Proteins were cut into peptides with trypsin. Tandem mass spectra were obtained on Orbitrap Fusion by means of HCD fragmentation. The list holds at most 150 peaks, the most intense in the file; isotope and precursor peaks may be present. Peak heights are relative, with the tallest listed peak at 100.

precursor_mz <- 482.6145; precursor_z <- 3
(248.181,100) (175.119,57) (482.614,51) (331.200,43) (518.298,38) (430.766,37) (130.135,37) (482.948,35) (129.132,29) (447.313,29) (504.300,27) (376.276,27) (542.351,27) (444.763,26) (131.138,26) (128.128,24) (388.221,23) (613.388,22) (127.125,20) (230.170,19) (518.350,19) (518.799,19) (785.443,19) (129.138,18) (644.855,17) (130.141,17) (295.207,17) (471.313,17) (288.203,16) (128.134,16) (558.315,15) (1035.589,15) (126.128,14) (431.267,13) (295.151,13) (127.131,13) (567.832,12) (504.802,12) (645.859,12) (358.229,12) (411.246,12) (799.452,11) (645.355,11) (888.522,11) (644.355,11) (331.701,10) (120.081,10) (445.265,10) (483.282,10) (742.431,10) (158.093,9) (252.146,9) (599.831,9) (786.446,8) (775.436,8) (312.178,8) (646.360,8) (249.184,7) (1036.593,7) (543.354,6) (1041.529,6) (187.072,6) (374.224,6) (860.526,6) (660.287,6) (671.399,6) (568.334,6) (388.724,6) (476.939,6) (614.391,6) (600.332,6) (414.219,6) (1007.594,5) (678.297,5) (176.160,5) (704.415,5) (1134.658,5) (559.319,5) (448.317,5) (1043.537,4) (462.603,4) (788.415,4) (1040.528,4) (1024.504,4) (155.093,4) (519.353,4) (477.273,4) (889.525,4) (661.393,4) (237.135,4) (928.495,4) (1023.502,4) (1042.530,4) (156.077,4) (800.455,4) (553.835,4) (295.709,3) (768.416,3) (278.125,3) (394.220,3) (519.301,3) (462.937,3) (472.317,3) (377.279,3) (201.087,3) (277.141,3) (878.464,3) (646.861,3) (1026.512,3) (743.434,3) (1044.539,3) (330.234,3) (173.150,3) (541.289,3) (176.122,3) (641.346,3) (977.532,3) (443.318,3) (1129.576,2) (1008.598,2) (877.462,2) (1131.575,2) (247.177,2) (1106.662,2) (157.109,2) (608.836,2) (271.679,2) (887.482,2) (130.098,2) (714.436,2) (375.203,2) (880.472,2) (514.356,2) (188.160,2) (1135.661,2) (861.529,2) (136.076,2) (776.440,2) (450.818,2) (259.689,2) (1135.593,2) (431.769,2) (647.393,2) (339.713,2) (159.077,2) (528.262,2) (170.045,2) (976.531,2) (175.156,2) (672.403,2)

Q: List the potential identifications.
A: [TMT6plex]-QLAAEGEAAK[TMT6plex] [0.90]

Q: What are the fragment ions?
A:
126.128 → tag reporter
127.125 → tag reporter
127.131 → tag reporter
128.128 → tag reporter
128.134 → tag reporter
129.132 → tag reporter
129.138 → tag reporter
130.135 → tag reporter
130.141 → tag reporter
131.138 → tag reporter
230.170 → cleaved tag
330.234 → a1
358.229 → b1
376.276 → y1
377.279 → y1 iso1
443.318 → a2
447.313 → y2
448.317 → y2 iso1
471.313 → b2
472.317 → b2 iso1
476.939 → parent-NH3^3
477.273 → parent-NH3^3 iso1
482.614 → parent^3
482.948 → parent^3 iso1
483.282 → parent^3 iso2
514.356 → a3
518.350 → y3
519.353 → y3 iso1
542.351 → b3
543.354 → b3 iso1
613.388 → b4
614.391 → b4 iso1
647.393 → y4
704.415 → y5
714.436 → a5
742.431 → b5
743.434 → b5 iso1
799.452 → b6
800.455 → b6 iso1
928.495 → b7

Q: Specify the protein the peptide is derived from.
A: NADH dehydrogenase [ubiquinone] 1 alpha subcomplex subunit 7 (ND-B14.5A, Q8SYB3), residues 78 to 87.

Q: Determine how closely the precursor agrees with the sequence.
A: The m/z should be 482.6170 in theory, so the error is -5.2 ppm.

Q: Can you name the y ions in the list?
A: y1, y2, y3, y4 and y5.